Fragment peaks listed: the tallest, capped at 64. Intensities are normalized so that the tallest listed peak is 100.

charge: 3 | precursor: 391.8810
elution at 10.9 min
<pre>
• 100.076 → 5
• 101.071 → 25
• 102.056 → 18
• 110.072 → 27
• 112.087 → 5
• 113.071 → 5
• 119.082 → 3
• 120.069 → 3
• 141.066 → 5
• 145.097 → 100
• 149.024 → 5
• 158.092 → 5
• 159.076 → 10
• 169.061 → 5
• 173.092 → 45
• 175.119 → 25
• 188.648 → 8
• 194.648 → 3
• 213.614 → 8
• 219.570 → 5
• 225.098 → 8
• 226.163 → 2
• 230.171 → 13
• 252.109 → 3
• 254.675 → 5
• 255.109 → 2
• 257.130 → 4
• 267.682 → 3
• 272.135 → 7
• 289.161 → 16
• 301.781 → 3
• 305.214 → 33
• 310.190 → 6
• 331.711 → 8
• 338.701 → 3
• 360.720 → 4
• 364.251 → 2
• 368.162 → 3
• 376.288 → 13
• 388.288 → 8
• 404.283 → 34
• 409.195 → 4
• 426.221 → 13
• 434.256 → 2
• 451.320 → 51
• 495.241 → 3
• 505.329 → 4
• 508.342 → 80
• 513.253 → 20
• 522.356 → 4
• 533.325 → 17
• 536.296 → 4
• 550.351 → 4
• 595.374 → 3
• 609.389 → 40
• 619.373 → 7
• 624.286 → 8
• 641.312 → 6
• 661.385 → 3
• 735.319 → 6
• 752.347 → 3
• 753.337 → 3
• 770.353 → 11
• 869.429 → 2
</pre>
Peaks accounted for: y1 = 175.119; y2 = 289.161; y3 = 426.221; y3^2 = 213.614; y4 = 513.253; y4^2 = 257.130; y5 = 641.312; y6 = 770.353; b1 = 404.283; b2 = 533.325; b3 = 661.385; y1-NH3 = 158.092; y2-NH3 = 272.135; y3-NH3 = 409.195; y4-H2O = 495.241; y5-NH3 = 624.286; y6-H2O = 752.347; a1 = 376.288; a2 = 505.329; imm(Q) = 101.071; imm(E) = 102.056; imm(H) = 110.072; imm(R-NH3) = 112.087; intact tag = 305.214
Proposed sequence: (tmtpro)-VEQSHNR (confident)
Modifications: a TMTpro tag on the N-terminus; Formula: C42[13C]7H81N15[15N]2O16; Monoisotopic mass: 1172.6223 Da; Precursor error: -0.9 ppm; Explained intensity: 39%; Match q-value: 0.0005; Measured neutral mass: 1172.621 Da; Order taken from the database: none

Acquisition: The sample comes from Arabidopsis thaliana. The sample: material: seedlings; medium: MS solid medium. The enzyme used for digestion was trypsin. Run on Q Exactive HF, fragmented with HCD.